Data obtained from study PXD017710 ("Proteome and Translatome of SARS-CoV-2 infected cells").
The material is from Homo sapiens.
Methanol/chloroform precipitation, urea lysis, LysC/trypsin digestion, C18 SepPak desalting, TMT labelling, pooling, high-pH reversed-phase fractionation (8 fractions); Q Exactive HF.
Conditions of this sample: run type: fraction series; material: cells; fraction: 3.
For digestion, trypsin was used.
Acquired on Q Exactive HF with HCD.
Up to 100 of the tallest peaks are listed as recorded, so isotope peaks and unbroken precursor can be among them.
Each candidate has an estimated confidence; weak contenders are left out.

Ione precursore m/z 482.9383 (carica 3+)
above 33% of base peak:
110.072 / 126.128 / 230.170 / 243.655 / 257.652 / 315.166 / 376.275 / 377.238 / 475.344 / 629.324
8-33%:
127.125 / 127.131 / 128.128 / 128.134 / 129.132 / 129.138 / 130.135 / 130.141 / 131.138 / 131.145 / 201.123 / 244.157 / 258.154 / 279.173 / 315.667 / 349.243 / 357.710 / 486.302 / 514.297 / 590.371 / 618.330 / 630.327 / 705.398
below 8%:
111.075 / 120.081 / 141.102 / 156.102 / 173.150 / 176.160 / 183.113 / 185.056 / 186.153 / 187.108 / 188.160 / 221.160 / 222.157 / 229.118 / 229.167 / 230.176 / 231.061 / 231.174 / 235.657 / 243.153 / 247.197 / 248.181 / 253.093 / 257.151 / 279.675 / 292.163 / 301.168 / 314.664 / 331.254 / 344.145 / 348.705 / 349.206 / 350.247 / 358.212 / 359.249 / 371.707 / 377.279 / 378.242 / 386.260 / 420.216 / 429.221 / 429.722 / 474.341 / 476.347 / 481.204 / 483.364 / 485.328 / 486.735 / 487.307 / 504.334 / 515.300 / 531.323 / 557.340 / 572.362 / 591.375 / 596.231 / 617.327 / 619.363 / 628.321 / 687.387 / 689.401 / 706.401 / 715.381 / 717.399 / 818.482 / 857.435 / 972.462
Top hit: [+229.1629]-FHDIDDVK[+229.1629]
Estimated confidence: 99%
Mods: a TMT 6/10/11-plex tag on the N-terminus and a TMT 6/10/11-plex tag on K8; Theoretical neutral mass: 1445.7920 Da; Bond coverage: 7 of 7; From protein: Inorganic pyrophosphatase 2, mitochondrial (PPA2, Q9H2U2); Organism: Homo sapiens
Fragment ions: 110.072 [Imm-H] | 111.075 [Imm-H+i] | 120.081 [Imm-F] | 126.128 [reporter] | 127.125 [reporter] | 127.131 [reporter] | 128.128 [reporter] | 128.134 [reporter] | 129.132 [reporter] | 129.138 [reporter] | 130.135 [reporter] | 130.141 [reporter] | 131.138 [reporter] | 131.145 [reporter] | 201.123 [internal-DI-CO] | 229.118 [internal-DI] | 230.170 [cleaved tag] | 231.061 [internal-DD] | 231.174 [cleaved tag+i] | 253.093 [internal-HD] | 257.652 [b2^2] | 258.154 [b2^2+i] | 315.166 [b3^2] | 315.667 [b3^2+i] | 344.145 [internal-DID] | 349.243 [a1] | 350.247 [a1+i] | 359.249 [y1-NH3] | 371.707 [b4^2] | 376.275 [y1] | 377.238 [b1] | 377.279 [y1+i] | 378.242 [b1+i] | 420.216 [b5-H2O^2] | 429.221 [b5^2] | 429.722 [b5^2+i] | 475.344 [y2] | 476.347 [y2+i] | 481.204 [internal-HDID] | 486.302 [a2] | 486.735 [b6^2] | 487.307 [a2+i] | 514.297 [b2] | 515.300 [b2+i] | 572.362 [y3-H2O] | 590.371 [y3] | 591.375 [y3+i] | 629.324 [b3] | 630.327 [b3+i] | 687.387 [y4-H2O] | 705.398 [y4] | 706.401 [y4+i] | 818.482 [y5] | 857.435 [b5] | 972.462 [b6]